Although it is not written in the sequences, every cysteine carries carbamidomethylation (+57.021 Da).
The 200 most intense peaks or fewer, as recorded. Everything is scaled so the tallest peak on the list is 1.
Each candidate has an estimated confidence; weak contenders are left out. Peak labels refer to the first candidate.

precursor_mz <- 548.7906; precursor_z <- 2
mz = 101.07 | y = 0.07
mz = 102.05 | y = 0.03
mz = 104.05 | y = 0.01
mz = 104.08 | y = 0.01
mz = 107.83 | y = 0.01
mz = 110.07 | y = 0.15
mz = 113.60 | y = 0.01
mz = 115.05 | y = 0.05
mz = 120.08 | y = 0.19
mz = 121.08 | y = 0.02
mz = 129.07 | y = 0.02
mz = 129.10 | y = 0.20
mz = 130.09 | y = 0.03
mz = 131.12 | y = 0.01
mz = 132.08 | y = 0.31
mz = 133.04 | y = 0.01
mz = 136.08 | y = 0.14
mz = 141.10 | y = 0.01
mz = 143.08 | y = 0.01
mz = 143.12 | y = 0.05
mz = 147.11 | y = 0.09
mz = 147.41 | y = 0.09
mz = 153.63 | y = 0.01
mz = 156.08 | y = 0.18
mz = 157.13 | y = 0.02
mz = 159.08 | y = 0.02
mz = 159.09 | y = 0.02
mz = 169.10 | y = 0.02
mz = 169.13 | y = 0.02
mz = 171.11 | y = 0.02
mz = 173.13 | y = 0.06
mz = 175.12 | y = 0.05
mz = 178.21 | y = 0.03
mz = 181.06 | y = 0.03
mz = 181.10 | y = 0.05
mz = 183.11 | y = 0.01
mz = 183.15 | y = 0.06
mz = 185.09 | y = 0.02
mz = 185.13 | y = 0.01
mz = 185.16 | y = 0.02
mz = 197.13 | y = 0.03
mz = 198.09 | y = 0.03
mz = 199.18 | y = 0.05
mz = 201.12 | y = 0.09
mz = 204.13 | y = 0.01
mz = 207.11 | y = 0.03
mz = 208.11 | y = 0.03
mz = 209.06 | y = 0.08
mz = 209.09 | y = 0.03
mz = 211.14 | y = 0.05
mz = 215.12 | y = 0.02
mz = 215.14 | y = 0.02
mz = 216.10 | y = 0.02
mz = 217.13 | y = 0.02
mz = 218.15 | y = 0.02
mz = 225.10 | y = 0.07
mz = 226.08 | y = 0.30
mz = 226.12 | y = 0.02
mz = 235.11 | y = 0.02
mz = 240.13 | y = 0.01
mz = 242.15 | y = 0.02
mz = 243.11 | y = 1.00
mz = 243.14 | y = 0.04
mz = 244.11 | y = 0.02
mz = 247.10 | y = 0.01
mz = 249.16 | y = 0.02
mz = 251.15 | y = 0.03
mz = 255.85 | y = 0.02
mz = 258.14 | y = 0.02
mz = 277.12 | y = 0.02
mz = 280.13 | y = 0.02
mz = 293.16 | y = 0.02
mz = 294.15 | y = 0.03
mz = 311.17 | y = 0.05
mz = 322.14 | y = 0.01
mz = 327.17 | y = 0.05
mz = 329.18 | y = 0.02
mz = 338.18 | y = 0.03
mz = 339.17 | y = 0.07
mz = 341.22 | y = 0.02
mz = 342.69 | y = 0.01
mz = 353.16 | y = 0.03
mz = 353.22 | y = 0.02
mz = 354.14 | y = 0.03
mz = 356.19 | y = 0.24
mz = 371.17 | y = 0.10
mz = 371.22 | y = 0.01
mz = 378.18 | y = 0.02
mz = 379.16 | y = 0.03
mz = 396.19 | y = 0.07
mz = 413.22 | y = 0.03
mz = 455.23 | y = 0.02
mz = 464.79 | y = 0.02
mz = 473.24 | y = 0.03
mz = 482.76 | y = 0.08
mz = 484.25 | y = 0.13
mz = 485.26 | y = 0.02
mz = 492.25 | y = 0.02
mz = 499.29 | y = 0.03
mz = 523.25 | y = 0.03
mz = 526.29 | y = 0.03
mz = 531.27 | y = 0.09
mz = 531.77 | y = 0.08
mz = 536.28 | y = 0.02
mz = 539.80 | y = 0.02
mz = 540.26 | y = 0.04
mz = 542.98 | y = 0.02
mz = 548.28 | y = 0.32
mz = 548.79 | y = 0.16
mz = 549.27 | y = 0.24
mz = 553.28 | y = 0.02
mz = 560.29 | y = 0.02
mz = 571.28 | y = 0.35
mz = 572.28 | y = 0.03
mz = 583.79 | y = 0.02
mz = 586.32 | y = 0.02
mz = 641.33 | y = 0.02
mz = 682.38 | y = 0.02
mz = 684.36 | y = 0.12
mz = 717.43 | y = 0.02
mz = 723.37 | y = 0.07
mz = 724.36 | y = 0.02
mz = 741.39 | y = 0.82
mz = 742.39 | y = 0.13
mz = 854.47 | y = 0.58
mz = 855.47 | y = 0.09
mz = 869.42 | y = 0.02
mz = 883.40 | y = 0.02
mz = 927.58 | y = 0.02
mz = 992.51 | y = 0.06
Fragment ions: 156.08 = y1 +H, 371.17 = y3 +QS, 484.25 = y4 +L, 571.28 = y5 +S, 684.36 = y6 +L, 342.69 = y6^2+, 741.39 = y7 +G, 243.11 = b2 +NQ, 356.19 = b3 +L, 413.22 = b4 +G, 526.29 = b5 +L, 854.47 = b8 +SLQ, 353.16 = y3-18, 354.14 = y3-17, 553.28 = y5-18, 723.37 = y7-18, 724.36 = y7-17, 482.76 = y9-18^2+, 225.10 = b2-18, 226.08 = b2-17, 338.18 = b3-18, 339.17 = b3-17, 396.19 = b4-17, 215.12 = a2, 548.79 = p^2+, 143.12 = internal LG-28, 171.11 = internal LG, 173.13 = internal LS-28, 183.11 = internal LS-18, 198.09 = internal QS-18, 201.12 = internal LS, 216.10 = internal QS, 240.13 = internal GLS-18, 242.15 = internal QL, 258.14 = internal GLS, 311.17 = internal SLQ-18, 329.18 = internal SLQ, 101.07 = immonium Q, 110.07 = immonium H, 244.11 = b2 13C, 572.28 = y5 13C, 742.39 = y7 13C, 855.47 = b8 13C
Candidates:
  NQLGLSLQSH (confident)
Modified residues: none | Chemical formula: C46H77N15O16 | Precursor mass error: -0.6 ppm | Bonds covered: 8 of 9 | Termini: one end was not made by the enzyme

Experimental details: Recorded for this sample: run type: standard; material: synthetic tryptic peptide pool. Instrument = Orbitrap Fusion ETD; fragmentation = HCD. Sample: chemically synthesised peptides.